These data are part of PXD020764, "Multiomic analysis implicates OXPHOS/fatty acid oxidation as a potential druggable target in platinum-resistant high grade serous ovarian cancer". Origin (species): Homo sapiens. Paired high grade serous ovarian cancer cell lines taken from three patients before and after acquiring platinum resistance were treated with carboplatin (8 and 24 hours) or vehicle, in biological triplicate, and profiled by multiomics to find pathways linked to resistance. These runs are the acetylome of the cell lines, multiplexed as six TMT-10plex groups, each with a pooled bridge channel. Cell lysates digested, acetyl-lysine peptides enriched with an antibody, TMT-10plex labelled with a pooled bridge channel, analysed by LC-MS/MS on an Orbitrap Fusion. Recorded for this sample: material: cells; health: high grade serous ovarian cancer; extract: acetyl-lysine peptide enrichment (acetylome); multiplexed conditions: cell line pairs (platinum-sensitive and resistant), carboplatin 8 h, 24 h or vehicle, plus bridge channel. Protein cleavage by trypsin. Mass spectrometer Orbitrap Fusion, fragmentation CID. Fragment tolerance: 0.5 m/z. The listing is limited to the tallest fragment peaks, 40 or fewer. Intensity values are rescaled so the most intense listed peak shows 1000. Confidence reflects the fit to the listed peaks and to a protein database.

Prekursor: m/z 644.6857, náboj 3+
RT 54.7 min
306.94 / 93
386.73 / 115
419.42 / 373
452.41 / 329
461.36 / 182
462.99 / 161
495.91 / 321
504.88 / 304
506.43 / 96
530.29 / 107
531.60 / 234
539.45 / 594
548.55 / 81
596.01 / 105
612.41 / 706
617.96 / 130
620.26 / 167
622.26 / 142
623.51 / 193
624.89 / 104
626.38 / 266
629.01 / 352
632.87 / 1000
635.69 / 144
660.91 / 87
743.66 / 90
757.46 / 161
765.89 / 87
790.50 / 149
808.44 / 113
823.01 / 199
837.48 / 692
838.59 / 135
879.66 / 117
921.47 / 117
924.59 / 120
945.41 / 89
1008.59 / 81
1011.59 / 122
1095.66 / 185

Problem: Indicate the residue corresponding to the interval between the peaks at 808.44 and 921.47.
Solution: Delta = 113.03; match: leucine or isoleucine (L/I) (residue mass 113.08).

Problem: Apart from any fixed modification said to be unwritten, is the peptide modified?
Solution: Yes, the following: a TMT 6/10/11-plex tag on the N-terminus and acetylation on K14.

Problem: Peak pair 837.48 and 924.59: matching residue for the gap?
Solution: Taking the difference yields 87.11, in agreement with serine (S), residue mass 87.03.

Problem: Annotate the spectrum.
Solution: y5+ at 612.41, y5++ at 306.94, y7+ at 837.48, y7++ at 419.42, y8+ at 924.59, y8++ at 462.99, y9+ at 1011.59, y9++ at 506.43, b4+ at 620.26, b6+ at 808.44, b7+ at 921.47, b8+ at 1008.59, b8++ at 504.88, b9+ at 1095.66, b9++ at 548.55, b11++ at 660.91, b14++ at 823.01, b15++ at 879.66, b6-H2O+ at 790.50, b8-H2O++ at 495.91, b9-H2O++ at 539.45, y7+ iso1 at 838.59

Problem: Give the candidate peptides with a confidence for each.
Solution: (+229.16)-AMSTTSISSPQPGK(+42.01)LR
Confidence: confident